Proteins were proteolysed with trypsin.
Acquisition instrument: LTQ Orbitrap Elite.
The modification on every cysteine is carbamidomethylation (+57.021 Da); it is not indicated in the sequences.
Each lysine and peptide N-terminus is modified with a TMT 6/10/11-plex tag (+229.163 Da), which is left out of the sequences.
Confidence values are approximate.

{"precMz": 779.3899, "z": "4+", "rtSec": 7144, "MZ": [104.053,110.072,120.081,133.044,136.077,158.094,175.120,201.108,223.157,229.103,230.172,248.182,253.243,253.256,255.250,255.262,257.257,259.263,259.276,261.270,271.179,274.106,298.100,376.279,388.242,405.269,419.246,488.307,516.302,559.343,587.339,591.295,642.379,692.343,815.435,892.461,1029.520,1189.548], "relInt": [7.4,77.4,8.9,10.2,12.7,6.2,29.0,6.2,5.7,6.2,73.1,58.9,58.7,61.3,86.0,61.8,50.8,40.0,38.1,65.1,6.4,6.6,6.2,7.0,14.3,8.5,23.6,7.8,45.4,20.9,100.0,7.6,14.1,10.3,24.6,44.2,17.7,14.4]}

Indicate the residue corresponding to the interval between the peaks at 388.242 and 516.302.
The gap equals 128.060 and corresponds to glutamine (Q), which has a residue mass of 128.059.

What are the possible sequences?
* GTQAPMMAEKYCVCHLSTGDMLR | near certain, 99%

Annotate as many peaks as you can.
104.053 [M immonium] | 110.072 [H immonium] | 133.044 [C(cam) immonium] | 136.077 [Y immonium] | 158.094 [y1-NH3] | 175.120 [y1] | 230.172 [cleaved tag] | 271.179 [y2-NH3] | 274.106 [int TGD] | 388.242 [b2] | 419.246 [y3] | 488.307 [a3] | 516.302 [b3] | 559.343 [a4] | 587.339 [b4] | 591.295 [y5] | 692.343 [y6] | 815.435 [b6] | 892.461 [y8] | 1029.520 [y9] | 1189.548 [y10]

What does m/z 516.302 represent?
What appears at m/z 516.302 is b3, namely the first 3 residues (GTQ), charge 1+.